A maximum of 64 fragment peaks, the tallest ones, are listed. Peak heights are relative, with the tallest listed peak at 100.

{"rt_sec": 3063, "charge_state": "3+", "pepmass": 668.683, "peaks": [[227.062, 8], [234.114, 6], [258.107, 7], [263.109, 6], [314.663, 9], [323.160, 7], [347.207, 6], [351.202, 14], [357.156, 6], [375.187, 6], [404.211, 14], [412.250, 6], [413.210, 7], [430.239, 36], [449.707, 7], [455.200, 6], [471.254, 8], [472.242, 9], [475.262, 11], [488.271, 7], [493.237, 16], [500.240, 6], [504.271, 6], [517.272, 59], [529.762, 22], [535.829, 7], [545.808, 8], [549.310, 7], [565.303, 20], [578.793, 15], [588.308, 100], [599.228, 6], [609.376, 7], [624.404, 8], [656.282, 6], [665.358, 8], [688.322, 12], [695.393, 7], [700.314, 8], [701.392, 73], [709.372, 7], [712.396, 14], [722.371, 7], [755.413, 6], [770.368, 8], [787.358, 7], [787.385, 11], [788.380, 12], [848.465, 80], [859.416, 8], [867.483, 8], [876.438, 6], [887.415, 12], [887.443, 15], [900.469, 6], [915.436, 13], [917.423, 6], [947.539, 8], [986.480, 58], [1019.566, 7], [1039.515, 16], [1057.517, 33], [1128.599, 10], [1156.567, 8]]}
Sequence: VASTAEDIAGAAVFLASPASR - strong
Monoisotopic mass: 2003.0324 Da | Bond coverage: 9 of 20 | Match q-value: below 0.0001 | Species: Caulobacter vibrioides | Measured neutral mass: 2003.027 Da | Order not fixed by the main ion series: V1-I8, A9-G10, P18-R21
Ions assigned: [(430.239, "y4"), (517.272, "y5"), (588.308, "y6"), (701.392, "y7"), (351.202, "y7^2"), (848.465, "y8"), (947.539, "y9"), (787.385, "b8"), (915.436, "b10"), (986.480, "b11"), (1057.517, "b12"), (1156.567, "b13"), (413.210, "y4-NH3"), (500.240, "y5-NH3"), (1128.599, "y12-H2O"), (565.303, "y12-NH3^2"), (656.282, "b7-H2O"), (1039.515, "b12-H2O"), (887.443, "a10")]

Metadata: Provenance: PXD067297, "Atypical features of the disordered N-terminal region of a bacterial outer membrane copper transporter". Sample source (organism): Caulobacter vibrioides NA1000. Recorded for this sample: strain: NA1000; medium: PYE. Protease used: trypsin. The peptides were measured on timsTOF Pro.